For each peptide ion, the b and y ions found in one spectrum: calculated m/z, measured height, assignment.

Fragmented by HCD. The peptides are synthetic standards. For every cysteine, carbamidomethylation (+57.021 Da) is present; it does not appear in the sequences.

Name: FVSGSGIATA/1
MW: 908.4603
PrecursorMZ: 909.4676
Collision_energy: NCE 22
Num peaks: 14
247.14 1 b2
262.14 1 y3
334.18 1 b3
375.22 2 y4
391.20 1 b4
432.25 6 y5
478.23 8 b5
519.28 7 y6
535.25 22 b6
576.30 17 y7
648.34 100 b7
663.33 47 y8
719.37 96 b8
820.42 72 b9

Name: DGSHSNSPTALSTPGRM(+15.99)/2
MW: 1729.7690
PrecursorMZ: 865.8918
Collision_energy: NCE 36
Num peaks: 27
166.05 4 y1
173.06 4 b2
260.09 3 b3
322.15 1 y2
397.15 100 b4
476.23 83 y4
484.18 70 b5
577.28 23 y5
598.22 43 b6
664.31 48 y6
685.25 74 b7
736.35 28 y14++
777.39 27 y7
779.87 4 y15++
783.37 10 b16++
808.38 15 y16++
848.43 16 y8
883.35 6 b9
949.48 7 y9
954.39 17 b10
1046.53 61 y10
1067.48 15 b11
1133.56 25 y11
1154.51 4 b12
1247.60 17 y12
1255.55 3 b13
1334.64 19 y13

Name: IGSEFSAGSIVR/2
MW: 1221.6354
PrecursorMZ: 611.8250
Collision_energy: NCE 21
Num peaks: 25
171.11 17 b2
175.12 13 y1
258.14 14 b3
274.19 9 y2
345.20 1 y7++
387.19 34 b4
387.27 7 y3
418.73 5 y8++
474.30 10 y4
483.26 3 y9++
526.77 30 y10++
531.32 57 y5
534.26 27 b5
555.28 11 y11++
602.36 49 y6
621.29 9 b6
689.39 100 y7
692.33 14 b7
749.35 4 b8
836.46 70 y8
949.46 2 b10
965.51 14 y9
1048.53 5 b11
1052.54 16 y10
1109.56 28 y11

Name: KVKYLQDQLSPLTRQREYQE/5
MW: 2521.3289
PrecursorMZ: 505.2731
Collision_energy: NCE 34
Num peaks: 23
148.06 5 y1
228.17 3 b2
276.12 1 y2
316.71 1 b5++
335.19 1 b8+++
356.27 1 b3
380.74 1 b6++
401.90 3 b10+++
438.25 7 b7++
440.56 4 y10+++
502.28 16 b8++
519.33 1 b4
555.27 4 y8++
558.82 4 b9++
602.34 1 b10++
611.81 7 y9++
632.41 2 b5
660.34 100 y10++
703.85 11 y11++
724.33 1 y5
852.38 1 y6
875.50 2 b7
1003.56 1 b8

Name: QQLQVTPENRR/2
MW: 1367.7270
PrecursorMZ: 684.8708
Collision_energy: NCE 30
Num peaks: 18
175.12 100 y1
257.12 80 b2
331.22 6 y2
370.21 46 b3
445.26 98 y3
498.27 25 b4
500.27 18 y8++
556.81 39 y9++
597.34 12 b5
620.84 34 y10++
671.36 68 y5
698.38 11 b6
772.41 48 y6
871.47 39 y7
924.48 22 b8
999.53 38 y8
1112.62 46 y9
1194.62 35 b10

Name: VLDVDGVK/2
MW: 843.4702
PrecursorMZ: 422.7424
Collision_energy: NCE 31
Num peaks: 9
147.11 23 y1
213.16 14 b2
246.18 3 y2
303.20 23 y3
328.19 4 b3
418.23 13 y4
517.30 15 y5
632.33 100 y6
745.41 51 y7

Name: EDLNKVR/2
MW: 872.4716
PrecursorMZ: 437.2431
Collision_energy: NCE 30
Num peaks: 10
175.12 71 y1
245.08 39 b2
258.67 10 y4++
274.19 49 y2
315.21 63 y5++
372.72 32 y6++
402.28 58 y3
516.33 100 y4
629.41 63 y5
744.44 11 y6

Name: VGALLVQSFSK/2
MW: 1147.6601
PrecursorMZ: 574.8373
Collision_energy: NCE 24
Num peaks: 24
147.11 4 y1
157.10 23 b2
228.13 52 b3
234.14 9 y2
341.22 35 b4
348.19 1 y6++
381.21 6 y3
404.73 3 y7++
454.30 36 b5
461.27 7 y8++
468.25 19 y4
496.79 7 y9++
525.30 3 y10++
553.37 11 b6
596.30 37 y5
681.43 4 b7
695.37 100 y6
768.46 1 b8
808.46 91 y7
915.53 1 b9
921.54 28 y8
992.58 13 y9
1002.56 1 b10
1049.60 26 y10

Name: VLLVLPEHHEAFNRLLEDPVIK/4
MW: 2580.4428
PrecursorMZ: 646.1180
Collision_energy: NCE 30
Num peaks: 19
147.11 15 y1
213.16 80 b2
260.20 14 y2
326.24 26 b3
425.31 6 b4
456.32 53 y4
584.33 3 b10++
606.66 9 y15+++
682.03 100 y17+++
719.72 58 y18+++
752.74 33 y19+++
772.43 6 y13++
790.44 73 y20+++
828.13 6 y21+++
828.45 9 b14++
840.96 18 y14++
909.49 6 y15++
1022.53 32 y17++
1079.08 4 y18++

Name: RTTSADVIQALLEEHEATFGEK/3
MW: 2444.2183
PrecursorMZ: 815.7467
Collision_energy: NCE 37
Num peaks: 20
147.11 29 y1
333.18 13 y3
366.19 13 b7++
422.73 17 b8++
480.25 9 y4
486.76 7 b9++
522.28 13 b10++
581.29 12 y5
632.30 95 b6
652.33 17 y6
731.37 100 b7
781.37 12 y7
844.45 44 b8
897.46 8 b16++
918.43 18 y8
972.51 18 b9
1043.55 28 b10
1156.63 14 b11
1176.52 12 y10
1289.60 14 y11

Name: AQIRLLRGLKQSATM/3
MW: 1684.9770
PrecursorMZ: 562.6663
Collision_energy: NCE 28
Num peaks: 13
150.06 42 y1
200.10 5 b2
251.11 60 y2
322.14 1 y3
426.28 6 b7++
469.29 2 b4
511.34 5 b9++
575.38 14 b10++
639.41 19 b11++
665.33 2 y6
682.93 11 b12++
718.45 100 b13++
768.97 40 b14++

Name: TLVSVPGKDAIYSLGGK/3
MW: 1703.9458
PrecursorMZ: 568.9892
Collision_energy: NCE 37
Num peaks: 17
131.08 5 y3++
147.11 45 y1
204.13 20 y2
215.14 97 b2
261.16 36 y3
374.24 11 y4
461.27 28 y5
526.29 11 y10++
554.80 13 y11++
603.33 100 y12++
624.34 37 y6
652.86 10 y13++
737.42 16 y7
808.46 22 y8
923.48 32 y9
1108.60 19 y11
1205.65 40 y12

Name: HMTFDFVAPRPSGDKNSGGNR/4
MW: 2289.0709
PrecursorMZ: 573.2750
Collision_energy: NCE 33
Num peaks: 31
175.12 20 y1
269.11 83 b2
283.14 4 y8+++
302.64 3 y6++
346.18 12 y3
366.69 7 y7++
370.15 10 b3
403.20 49 y4
490.24 100 y5
504.59 3 y15+++
544.76 4 y11++
553.62 7 y16+++
591.96 3 y17+++
600.95 6 b16+++
604.28 62 y6
622.81 4 y12++
632.25 34 b5
640.98 6 y18+++
671.33 41 y13++
674.66 6 y19+++
706.85 63 y14++
732.37 14 y7
756.39 37 y15++
779.32 33 b6
779.86 13 b14++
829.92 18 y16++
843.91 8 b15++
878.39 8 b7
887.43 39 y17++
960.97 12 y18++
1011.49 6 y19++

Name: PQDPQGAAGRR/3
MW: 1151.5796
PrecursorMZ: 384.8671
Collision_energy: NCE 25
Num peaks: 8
175.12 7 y1
226.12 11 b2
294.17 2 y6++
341.15 12 b3
406.73 100 y8++
459.28 2 y4
464.24 36 y9++
528.27 37 y10++